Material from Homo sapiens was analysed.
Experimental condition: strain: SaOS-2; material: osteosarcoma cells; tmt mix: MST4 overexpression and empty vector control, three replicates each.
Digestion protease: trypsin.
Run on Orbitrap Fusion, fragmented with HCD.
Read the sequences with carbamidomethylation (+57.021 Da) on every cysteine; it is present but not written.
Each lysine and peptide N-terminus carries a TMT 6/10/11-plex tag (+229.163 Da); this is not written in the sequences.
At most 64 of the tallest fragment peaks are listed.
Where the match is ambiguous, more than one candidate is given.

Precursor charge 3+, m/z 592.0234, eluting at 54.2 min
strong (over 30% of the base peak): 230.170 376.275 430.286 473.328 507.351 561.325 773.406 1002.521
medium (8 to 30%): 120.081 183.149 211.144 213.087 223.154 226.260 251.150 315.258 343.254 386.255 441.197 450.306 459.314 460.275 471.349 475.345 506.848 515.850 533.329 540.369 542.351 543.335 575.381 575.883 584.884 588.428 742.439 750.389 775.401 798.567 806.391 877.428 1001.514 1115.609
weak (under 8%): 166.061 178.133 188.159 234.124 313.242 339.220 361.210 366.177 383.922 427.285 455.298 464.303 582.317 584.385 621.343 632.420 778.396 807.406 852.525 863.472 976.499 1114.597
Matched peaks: 376.275 (y1 +K), 475.345 (y2 +V), 588.428 (y3 +L), 798.567 (y5 +PL), 430.286 (b2 +SL), 806.391 (b5 +CSE), 877.428 (b6 +A), 976.499 (b7 +V), 778.396 (a5), 230.170 (intact tag)
Peptide call: SLCSEAVPLLVK
How sure: secure, 98%
Modifications: only the fixed ones
Chemical formula: C74[13C]8H142N16[15N]2O22S
Monoisotopic mass: 1773.0476 Da
Mass error: +0.4 ppm
Explained intensity: 27%
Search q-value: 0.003
Protein match: Ran-binding protein 6 (RANBP6, O60518)
Position in protein: 950-961
Protein's organism: Homo sapiens
Measured neutral mass: 1773.048 Da